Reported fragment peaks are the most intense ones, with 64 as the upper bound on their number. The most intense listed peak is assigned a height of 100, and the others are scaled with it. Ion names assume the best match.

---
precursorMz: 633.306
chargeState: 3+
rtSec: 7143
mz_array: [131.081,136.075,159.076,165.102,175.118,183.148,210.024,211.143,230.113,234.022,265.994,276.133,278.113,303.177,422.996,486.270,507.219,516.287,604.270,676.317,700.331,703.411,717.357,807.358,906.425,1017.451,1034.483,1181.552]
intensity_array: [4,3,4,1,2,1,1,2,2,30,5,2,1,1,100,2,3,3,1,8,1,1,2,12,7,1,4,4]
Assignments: [(807.358, "y6"), (676.317, "y5"), (906.425, "y7"), (1181.552, "y9"), (159.076, "b2"), (131.081, "a2"), (1034.483, "y8"), (136.075, "Imm-Y"), (516.287, "y4"), (507.219, "b5"), (175.118, "y1"), (230.113, "b3"), (486.270, "internal PLFQ"), (717.357, "b7"), (303.177, "y2"), (604.270, "b6"), (700.331, "b7-NH3"), (1017.451, "y8-NH3")]
Call: SAAYNPLFQVMC(+57.02)NVQR
Probability correct: 99%
PTMs: carbamidomethylation on C12
Molecular formula: C82H128N24O24S2
Backbone bonds with an ion: 12 of 15
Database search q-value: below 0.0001
From protein: PvdL (pvdL, Q9I157)
Order not fixed by the main ion series: S1-A2, Y4-N5, N13-V14

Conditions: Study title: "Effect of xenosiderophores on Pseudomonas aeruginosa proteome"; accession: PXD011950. In terms of species, the sample is from Pseudomonas aeruginosa PAO1. Sample details: strain: PAO1; material: cell lysate; medium: iron-starvation medium. The protease used was trypsin. Instrument = Q Exactive.